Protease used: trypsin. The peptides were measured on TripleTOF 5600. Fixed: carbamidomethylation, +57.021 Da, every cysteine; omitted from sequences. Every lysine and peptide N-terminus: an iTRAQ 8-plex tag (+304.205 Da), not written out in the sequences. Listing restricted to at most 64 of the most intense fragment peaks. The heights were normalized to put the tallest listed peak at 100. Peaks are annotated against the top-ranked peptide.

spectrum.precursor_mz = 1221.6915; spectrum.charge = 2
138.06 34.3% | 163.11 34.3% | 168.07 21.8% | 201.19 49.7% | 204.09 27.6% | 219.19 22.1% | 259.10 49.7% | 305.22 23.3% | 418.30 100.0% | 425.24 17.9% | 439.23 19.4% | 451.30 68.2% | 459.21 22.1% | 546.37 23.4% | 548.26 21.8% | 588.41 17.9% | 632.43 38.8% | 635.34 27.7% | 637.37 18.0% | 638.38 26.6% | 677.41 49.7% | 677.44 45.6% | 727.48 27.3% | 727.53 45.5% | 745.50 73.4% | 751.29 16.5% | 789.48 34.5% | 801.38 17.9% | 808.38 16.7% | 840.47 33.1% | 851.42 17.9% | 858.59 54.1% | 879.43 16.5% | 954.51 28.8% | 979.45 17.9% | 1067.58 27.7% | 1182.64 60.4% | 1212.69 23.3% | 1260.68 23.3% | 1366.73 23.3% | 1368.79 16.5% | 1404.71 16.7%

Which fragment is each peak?
b1 418.30, b4 745.50, y1 451.30, y7 1182.64, b5 858.59, y3 677.41, b3 632.43, y4 840.47, y5 954.51, y6 1067.58, b4-18 727.48, tag ion 305.22, prec-18^2 1212.69

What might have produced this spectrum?
LLTIISSIDDLNYPEK
How sure: high

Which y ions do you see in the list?
y1, y3, y4, y5, y6 and y7.

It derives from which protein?
CRAL-TRIO domain-containing protein (Ahy_B04g069686, A0A444ZDA0), residues 171 to 186 (other genes whose proteins hold it: 3).